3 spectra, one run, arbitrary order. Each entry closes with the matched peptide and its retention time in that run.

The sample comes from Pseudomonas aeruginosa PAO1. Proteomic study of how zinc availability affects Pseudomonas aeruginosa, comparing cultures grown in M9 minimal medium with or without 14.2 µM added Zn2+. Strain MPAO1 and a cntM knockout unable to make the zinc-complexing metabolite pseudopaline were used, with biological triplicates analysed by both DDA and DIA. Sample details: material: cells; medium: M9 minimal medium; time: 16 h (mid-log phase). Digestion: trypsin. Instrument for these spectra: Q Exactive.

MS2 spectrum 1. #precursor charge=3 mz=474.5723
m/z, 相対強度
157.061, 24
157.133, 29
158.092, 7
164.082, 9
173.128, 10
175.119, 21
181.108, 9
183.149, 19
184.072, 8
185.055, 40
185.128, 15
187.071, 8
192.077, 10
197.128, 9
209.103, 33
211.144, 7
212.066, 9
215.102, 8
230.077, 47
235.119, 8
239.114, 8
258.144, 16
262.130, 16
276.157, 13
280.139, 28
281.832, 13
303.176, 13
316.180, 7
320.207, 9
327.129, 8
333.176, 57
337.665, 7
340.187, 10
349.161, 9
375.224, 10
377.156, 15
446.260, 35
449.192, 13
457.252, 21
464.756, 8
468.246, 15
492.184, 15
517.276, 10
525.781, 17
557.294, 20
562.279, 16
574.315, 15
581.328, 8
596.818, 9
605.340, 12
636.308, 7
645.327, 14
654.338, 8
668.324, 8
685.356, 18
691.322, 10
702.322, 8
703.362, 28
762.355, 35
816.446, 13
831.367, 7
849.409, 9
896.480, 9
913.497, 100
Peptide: NN[Deamidated]AAHPIEQIGEK - 0.95 / N[Deamidated]NAAHPIEQIGEK - 0.05
Matched peaks, assuming the first:
m/z 276.157: y2
m/z 333.176: y3
m/z 446.260: y4
m/z 574.315: y5
m/z 703.362: y6
m/z 816.446: y7
m/z 913.497: y8
m/z 457.252: y8++
m/z 525.781: y9++
m/z 596.818: y11++
m/z 654.338: y12++
m/z 230.077: b2
m/z 258.144: y2-H2O
m/z 557.294: y5-NH3
m/z 685.356: y6-H2O
m/z 645.327: y12-H2O++
m/z 212.066: b2-H2O
m/z 492.184: b5-NH3
m/z 702.322: b7-NH3
m/z 831.367: b8-NH3
m/z 181.108: AH-CO internal
m/z 183.149: PI-CO internal
m/z 187.071: N[Deamidated]A internal
m/z 209.103: AH internal
m/z 211.144: PI internal
m/z 235.119: HP internal
m/z 280.139: AAH internal
m/z 340.187: PIE internal
m/z 468.246: PIEQ internal
m/z 581.328: PIEQI internal
Retention time: 57.4 min

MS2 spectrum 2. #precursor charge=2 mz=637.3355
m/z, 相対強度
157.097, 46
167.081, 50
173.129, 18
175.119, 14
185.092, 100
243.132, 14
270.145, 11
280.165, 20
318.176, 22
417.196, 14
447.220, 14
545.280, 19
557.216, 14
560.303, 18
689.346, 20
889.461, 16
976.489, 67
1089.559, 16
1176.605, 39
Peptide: PSISSIEIEGNK - 0.99
Matched peaks:
m/z 318.176: y3
m/z 447.220: y4
m/z 560.303: y5
m/z 689.346: y6
m/z 889.461: y8
m/z 976.489: y9
m/z 1176.605: y11
m/z 185.092: b2
m/z 167.081: b2-H2O
m/z 280.165: b3-H2O
m/z 157.097: a2
m/z 243.132: IE internal
m/z 417.196: SSIE internal
Retention time: 91.5 min

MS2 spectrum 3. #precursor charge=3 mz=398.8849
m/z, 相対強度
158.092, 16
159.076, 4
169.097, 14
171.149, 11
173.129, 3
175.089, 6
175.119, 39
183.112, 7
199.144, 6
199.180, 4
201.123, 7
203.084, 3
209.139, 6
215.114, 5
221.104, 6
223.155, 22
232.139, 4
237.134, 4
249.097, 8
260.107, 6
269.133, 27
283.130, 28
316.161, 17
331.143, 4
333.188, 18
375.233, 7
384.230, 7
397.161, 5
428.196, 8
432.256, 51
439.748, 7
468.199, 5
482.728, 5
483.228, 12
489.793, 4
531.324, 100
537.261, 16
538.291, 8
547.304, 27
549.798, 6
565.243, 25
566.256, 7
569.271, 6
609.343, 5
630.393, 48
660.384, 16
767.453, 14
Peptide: PAMQHVVVTGR - 0.99
Matched peaks:
m/z 175.119: y1
m/z 232.139: y2
m/z 333.188: y3
m/z 432.256: y4
m/z 531.324: y5
m/z 630.393: y6
m/z 767.453: y7
m/z 384.230: y7++
m/z 169.097: b2
m/z 428.196: b4
m/z 283.130: b5++
m/z 158.092: y1-NH3
m/z 215.114: y2-NH3
m/z 316.161: y3-NH3
m/z 439.748: y8-NH3++
m/z 159.076: TG internal
m/z 171.149: VV-CO internal
m/z 173.129: VT-CO internal
m/z 175.089: AM-CO internal
m/z 183.112: VT-H2O internal
m/z 199.144: VV internal
m/z 201.123: VT internal
m/z 203.084: AM internal
m/z 209.139: HV-CO internal
m/z 237.134: HV internal
m/z 260.107: MQ internal
m/z 331.143: AMQ internal
m/z 468.199: AMQH internal
Retention time: 43.8 min